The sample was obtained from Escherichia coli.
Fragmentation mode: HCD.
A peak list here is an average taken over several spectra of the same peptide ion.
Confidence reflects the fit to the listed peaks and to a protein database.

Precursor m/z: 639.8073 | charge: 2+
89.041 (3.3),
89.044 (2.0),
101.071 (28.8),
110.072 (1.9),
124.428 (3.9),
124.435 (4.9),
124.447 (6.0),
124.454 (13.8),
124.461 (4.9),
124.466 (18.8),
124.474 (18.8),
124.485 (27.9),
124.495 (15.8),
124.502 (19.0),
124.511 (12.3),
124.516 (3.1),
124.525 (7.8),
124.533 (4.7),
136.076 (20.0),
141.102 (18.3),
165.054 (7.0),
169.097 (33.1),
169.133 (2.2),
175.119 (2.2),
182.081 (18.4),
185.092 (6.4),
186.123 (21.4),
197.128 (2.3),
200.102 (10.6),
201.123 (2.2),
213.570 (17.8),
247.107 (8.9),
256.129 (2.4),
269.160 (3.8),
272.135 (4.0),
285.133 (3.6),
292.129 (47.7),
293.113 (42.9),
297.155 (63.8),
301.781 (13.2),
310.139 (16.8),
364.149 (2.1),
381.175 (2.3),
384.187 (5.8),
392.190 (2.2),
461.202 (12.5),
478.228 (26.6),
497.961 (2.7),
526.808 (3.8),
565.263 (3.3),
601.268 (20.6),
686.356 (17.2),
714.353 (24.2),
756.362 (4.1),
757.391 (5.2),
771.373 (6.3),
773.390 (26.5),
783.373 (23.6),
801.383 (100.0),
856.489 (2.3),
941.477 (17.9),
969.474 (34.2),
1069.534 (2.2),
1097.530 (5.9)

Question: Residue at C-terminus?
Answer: Tyrosine, written Y.

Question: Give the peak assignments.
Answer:
101.071 → imm Q
136.076 → imm Y
141.102 → int PA-28
169.097 → int PA
182.081 → y1
185.092 → int SP
200.102 → int AQ
201.123 → int LS
256.129 → int SPA
272.135 → b2
292.129 → b5-18^2+
293.113 → y2-17
297.155 → int PAQ
310.139 → y2
364.149 → y3-17
381.175 → y3
384.187 → int SPAQ
392.190 → b7-18^2+
461.202 → y4-17
478.228 → y4
565.263 → y5
601.268 → b5
686.356 → a6
714.353 → b6
773.390 → a7
783.373 → b7-18
801.383 → b7
941.477 → a9
969.474 → b9
1069.534 → a10
1097.530 → b10

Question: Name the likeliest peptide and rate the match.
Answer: RDQSNLSPAQY, almost certain, 99%

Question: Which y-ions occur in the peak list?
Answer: y1, y2, y3, y4 and y5.

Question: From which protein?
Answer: Uncharacterized protein YdiH (ydiH, P64476), residues 17 to 27.

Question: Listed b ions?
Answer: b2, b5, b6, b7, b9 and b10.